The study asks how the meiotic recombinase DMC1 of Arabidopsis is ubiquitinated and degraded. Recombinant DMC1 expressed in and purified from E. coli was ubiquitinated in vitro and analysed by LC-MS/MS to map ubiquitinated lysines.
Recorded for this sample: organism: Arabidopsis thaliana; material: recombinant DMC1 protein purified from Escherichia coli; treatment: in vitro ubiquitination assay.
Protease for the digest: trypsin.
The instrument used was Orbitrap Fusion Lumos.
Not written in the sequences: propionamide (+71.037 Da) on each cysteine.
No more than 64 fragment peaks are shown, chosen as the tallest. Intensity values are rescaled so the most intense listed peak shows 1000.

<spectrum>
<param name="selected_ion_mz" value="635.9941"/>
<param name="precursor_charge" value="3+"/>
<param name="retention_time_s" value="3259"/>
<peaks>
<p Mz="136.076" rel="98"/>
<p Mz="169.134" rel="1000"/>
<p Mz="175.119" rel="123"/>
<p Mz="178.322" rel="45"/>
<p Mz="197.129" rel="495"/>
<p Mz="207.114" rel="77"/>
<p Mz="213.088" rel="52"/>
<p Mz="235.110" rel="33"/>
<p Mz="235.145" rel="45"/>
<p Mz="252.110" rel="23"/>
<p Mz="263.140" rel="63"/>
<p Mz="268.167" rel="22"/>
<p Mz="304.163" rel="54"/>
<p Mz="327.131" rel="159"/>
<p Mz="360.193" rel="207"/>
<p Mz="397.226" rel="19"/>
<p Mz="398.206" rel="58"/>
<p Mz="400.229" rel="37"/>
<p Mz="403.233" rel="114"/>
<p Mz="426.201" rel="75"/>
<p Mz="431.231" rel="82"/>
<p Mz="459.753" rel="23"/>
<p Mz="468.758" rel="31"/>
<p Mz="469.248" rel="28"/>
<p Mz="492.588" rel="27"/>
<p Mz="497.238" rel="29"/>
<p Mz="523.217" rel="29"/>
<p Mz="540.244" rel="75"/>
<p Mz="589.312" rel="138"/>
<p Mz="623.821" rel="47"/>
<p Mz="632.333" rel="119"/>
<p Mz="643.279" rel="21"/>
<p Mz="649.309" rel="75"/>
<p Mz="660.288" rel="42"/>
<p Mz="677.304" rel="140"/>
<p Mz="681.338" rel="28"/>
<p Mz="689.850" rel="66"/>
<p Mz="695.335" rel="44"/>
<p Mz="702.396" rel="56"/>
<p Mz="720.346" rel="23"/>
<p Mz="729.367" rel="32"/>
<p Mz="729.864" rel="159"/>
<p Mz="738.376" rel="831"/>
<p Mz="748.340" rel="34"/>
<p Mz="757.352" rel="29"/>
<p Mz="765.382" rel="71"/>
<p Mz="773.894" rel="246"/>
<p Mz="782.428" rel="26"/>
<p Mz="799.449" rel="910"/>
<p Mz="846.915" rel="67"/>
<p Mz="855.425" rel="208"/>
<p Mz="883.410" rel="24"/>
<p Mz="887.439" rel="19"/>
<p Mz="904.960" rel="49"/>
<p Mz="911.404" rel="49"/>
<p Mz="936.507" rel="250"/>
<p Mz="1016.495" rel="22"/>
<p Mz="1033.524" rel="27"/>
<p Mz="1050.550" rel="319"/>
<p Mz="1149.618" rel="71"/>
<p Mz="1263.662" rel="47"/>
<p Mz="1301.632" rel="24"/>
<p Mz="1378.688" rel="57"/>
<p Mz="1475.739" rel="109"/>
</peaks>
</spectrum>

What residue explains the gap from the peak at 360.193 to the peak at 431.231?
A residue mass of 71.037, that of alanine (A), matches the observed gap of 71.038.

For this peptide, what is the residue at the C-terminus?
Arginine (R)

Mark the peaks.
m/z 169.134: a2
m/z 799.449: y6
m/z 738.376: y12^2+
m/z 197.129: b2
m/z 1050.550: y8
m/z 936.507: y7
m/z 773.894: y13^2+
m/z 855.425: y14^2+
m/z 360.193: b3
m/z 327.131: int. PDN
m/z 729.864: y12-NH3^2+
m/z 677.304: int. PDNVNH
m/z 589.312: y4
m/z 175.119: y1
m/z 632.333: y10^2+
m/z 403.233: y3
m/z 1475.739: y12
m/z 136.076: imm Y
m/z 431.231: b4
m/z 207.114: int. YA-CO
m/z 426.201: int. PDNV
m/z 540.244: int. PDNVN
m/z 765.382: y13-NH3^2+
m/z 1149.618: y9
m/z 846.915: y14-NH3^2+
m/z 689.850: y11^2+
m/z 263.140: int. VY
m/z 1378.688: y11
m/z 702.396: y5
m/z 304.163: y2
m/z 213.088: int. PD
m/z 904.960: y15^2+
m/z 623.821: y10-NH3^2+
m/z 1263.662: y10
m/z 235.145: int. VY-CO
m/z 400.229: y6^2+
m/z 235.110: int. YA
m/z 729.367: y12-H2O^2+
m/z 468.758: y7^2+
m/z 757.352: b7
m/z 681.338: y11-NH3^2+
m/z 1033.524: y8-NH3
m/z 782.428: y6-NH3
m/z 459.753: y7-H2O^2+
m/z 252.110: int. NH
m/z 397.226: int. PLW

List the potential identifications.
PVYAPDNVNHPLWVER - very high